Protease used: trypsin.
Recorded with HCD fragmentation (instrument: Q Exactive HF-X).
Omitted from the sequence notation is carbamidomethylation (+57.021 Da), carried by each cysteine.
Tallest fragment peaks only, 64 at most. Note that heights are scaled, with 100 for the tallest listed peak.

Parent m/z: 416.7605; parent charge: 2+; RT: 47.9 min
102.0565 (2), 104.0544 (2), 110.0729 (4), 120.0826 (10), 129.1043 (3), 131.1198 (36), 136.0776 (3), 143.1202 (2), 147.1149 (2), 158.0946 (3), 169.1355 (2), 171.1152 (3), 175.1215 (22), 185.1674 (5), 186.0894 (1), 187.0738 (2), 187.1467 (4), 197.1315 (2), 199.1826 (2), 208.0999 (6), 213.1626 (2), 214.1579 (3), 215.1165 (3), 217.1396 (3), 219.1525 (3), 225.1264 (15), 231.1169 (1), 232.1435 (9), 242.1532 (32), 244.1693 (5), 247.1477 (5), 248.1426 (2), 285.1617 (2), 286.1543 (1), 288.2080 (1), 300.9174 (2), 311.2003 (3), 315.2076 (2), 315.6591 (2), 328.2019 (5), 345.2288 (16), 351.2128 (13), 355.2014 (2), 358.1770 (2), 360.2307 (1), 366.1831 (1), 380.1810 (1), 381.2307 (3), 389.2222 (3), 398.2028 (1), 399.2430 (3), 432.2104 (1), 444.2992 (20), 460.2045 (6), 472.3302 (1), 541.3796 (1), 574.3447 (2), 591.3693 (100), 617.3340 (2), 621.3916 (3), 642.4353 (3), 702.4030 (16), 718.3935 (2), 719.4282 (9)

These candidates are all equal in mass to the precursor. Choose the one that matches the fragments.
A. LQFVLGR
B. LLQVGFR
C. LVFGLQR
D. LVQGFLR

Result: A, LQFVLGR.

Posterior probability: 0.99
Ions assigned: y1 = 175.1215 | y2 = 232.1435 | y3 = 345.2288 | y4 = 444.2992 | y5 = 591.3693 | y6 = 719.4282 | b2 = 242.1532 | b3 = 389.2222 | y1-NH3 = 158.0946 | y2-NH3 = 215.1165 | y3-NH3 = 328.2019 | y5-NH3 = 574.3447 | y6-NH3 = 702.4030 | b2-NH3 = 225.1264 | a2 = 214.1579 | LG-CO internal = 143.1202 | LG internal = 171.1152 | VL-CO internal = 185.1674 | VL internal = 213.1626 | FV-CO internal = 219.1525 | FV internal = 247.1477 | FVL internal = 360.2307 | immonium F = 120.0826